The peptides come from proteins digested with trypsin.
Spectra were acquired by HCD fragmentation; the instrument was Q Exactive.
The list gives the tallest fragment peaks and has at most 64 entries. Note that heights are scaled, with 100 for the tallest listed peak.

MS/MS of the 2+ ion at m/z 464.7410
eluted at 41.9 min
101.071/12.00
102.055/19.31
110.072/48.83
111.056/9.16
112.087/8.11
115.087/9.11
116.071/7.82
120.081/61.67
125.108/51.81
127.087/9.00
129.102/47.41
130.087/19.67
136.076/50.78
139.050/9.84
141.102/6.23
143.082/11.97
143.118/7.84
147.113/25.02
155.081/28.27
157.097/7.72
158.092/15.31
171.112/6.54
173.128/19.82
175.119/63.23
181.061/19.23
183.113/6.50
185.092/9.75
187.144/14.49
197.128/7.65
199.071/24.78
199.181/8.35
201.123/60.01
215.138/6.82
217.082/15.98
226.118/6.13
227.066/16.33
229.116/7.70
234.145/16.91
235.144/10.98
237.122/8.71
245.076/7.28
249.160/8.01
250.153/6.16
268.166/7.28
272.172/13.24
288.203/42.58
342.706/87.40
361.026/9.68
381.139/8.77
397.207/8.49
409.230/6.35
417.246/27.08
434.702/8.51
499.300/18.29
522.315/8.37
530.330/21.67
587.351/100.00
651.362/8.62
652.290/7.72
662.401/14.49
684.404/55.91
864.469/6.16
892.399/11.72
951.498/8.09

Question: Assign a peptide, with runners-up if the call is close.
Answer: EDPGLELR, confident

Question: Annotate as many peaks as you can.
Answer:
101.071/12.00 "?"
102.055/19.31 "a1+"
110.072/48.83 "?"
111.056/9.16 "?"
112.087/8.11 "immonium R-NH3"
115.087/9.11 "?"
116.071/7.82 "?"
120.081/61.67 "?"
125.108/51.81 "?"
127.087/9.00 "?"
129.102/47.41 "?"
130.087/19.67 "?"
136.076/50.78 "?"
139.050/9.84 "?"
141.102/6.23 "?"
143.082/11.97 "?"
143.118/7.84 "?"
147.113/25.02 "?"
155.081/28.27 "?"
157.097/7.72 "?"
158.092/15.31 "y1-NH3+"
171.112/6.54 "?"
173.128/19.82 "?"
175.119/63.23 "y1+"
181.061/19.23 "?"
183.113/6.50 "?"
185.092/9.75 "?"
187.144/14.49 "?"
197.128/7.65 "?"
199.071/24.78 "?"
199.181/8.35 "?"
201.123/60.01 "?"
215.138/6.82 "?"
217.082/15.98 "a2+"
226.118/6.13 "?"
227.066/16.33 "b2-H2O+"
229.116/7.70 "?"
234.145/16.91 "?"
235.144/10.98 "?"
237.122/8.71 "?"
245.076/7.28 "b2+"
249.160/8.01 "?"
250.153/6.16 "?"
268.166/7.28 "internal PGL"
272.172/13.24 "?"
288.203/42.58 "y2+"
342.706/87.40 "y6++"
361.026/9.68 "?"
381.139/8.77 "b4-H2O+"
397.207/8.49 "internal PGLE"
409.230/6.35 "?"
417.246/27.08 "y3+"
434.702/8.51 "?"
499.300/18.29 "?"
522.315/8.37 "?"
530.330/21.67 "y4+"
587.351/100.00 "y5+"
651.362/8.62 "?"
652.290/7.72 "?"
662.401/14.49 "?"
684.404/55.91 "y6+"
864.469/6.16 "?"
892.399/11.72 "?"
951.498/8.09 "?"

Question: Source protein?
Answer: ATP-dependent chromatin assembly factor large subunit (Acf, Q9V9T4), residues 496 to 503.

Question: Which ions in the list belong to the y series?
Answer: y1, y2, y3, y4, y5 and y6.

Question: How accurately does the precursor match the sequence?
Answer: The theoretical m/z is 464.7404, which gives an error of +1.4 ppm.

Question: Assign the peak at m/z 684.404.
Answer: The ion at m/z 684.404 is y6+, corresponding to the last 6 residues (PGLELR), charge 1+.